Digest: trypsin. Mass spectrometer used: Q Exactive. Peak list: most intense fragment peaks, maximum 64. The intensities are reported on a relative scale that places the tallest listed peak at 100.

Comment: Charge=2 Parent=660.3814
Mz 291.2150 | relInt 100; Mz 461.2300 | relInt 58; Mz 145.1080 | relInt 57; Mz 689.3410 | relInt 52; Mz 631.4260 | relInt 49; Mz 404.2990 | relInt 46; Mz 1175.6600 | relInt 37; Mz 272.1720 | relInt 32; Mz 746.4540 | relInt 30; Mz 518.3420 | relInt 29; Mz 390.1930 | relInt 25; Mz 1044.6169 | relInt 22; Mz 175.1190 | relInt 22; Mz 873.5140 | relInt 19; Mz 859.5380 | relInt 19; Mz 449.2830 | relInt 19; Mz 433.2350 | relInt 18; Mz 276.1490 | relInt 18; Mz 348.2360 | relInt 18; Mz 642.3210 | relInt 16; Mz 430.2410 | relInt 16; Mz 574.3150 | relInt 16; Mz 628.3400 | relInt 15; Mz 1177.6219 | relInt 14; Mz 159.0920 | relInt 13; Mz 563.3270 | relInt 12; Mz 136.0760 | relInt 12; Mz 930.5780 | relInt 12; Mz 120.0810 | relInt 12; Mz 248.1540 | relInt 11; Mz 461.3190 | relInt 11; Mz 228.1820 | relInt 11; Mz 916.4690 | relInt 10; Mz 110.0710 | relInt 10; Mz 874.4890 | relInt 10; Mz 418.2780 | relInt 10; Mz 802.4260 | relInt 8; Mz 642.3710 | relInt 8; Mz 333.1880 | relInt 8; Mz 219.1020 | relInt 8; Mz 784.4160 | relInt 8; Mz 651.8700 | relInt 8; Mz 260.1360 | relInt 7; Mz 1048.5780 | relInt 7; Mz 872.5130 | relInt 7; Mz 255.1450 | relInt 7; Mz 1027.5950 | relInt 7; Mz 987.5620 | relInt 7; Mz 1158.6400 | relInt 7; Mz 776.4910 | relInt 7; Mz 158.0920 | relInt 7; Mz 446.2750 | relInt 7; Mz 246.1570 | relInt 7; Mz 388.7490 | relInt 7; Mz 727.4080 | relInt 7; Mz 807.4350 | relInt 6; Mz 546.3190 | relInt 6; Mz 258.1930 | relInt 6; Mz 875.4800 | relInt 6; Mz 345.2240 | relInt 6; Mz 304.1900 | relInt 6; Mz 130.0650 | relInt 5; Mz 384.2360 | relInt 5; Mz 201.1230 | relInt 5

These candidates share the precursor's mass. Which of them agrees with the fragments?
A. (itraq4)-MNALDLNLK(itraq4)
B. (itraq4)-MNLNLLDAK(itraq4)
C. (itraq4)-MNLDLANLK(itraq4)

A. Totals of matched b and y ions: 15 for A, 5 for B and 9 for C.

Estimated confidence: 99%
Annotated peaks:
  291.2150 y(1)
  461.2300 b(3)
  145.1080 tag ion
  689.3410 b(5)
  631.4260 y(4)
  404.2990 y(2)
  746.4540 y(5)
  518.3420 y(3)
  390.1930 b(2)
  1044.6169 y(8)
  859.5380 y(6)
  433.2350 a(3)
  276.1490 b(1)
  574.3150 b(4)
  930.5780 y(7)
  248.1540 a(1)
  916.4690 b(7)
  802.4260 b(6)
  784.4160 b(6)-H2O
  651.8700 precursor-NH3++
  1027.5950 y(8)-NH3
  546.3190 a(4)